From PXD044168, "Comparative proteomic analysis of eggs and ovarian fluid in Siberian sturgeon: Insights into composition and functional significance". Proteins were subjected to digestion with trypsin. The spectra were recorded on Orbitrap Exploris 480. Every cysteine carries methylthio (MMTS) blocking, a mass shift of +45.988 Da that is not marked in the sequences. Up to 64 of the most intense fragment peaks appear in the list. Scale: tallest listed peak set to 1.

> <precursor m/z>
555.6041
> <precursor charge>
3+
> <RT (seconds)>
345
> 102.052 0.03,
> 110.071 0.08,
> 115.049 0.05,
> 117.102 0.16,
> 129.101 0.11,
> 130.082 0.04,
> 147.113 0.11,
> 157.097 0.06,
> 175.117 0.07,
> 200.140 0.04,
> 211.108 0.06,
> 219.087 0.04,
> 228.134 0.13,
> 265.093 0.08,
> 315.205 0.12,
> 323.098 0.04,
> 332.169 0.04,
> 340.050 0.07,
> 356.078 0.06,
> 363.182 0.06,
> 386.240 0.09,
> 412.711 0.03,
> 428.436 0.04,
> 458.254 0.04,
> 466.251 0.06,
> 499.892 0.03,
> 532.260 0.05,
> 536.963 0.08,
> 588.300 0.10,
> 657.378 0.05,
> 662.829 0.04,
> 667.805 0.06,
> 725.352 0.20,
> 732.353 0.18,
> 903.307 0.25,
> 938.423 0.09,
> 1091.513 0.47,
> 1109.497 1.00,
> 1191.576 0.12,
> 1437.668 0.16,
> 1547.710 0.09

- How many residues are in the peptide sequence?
  It contains 15 residues.

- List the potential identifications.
  VQNNQEQVHSDAPAK (firm, 99%)

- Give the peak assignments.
  immonium H at 110.071, y1-H2O at 129.101, y1 at 147.113, a2 at 200.140, b2-NH3 at 211.108, b2 at 228.134, y3 at 315.205, y7(2+) at 363.182, y4 at 386.240, y8(2+) at 412.711, y10-H2O(2+) at 532.260, y6 at 588.300, y7 at 725.352, y11-H2O at 1191.576, y13 at 1437.668, y14-H2O at 1547.710

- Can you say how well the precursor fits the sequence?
  By calculation the m/z is 555.6044, which means an error of -0.6 ppm.

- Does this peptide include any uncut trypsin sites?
  No, none.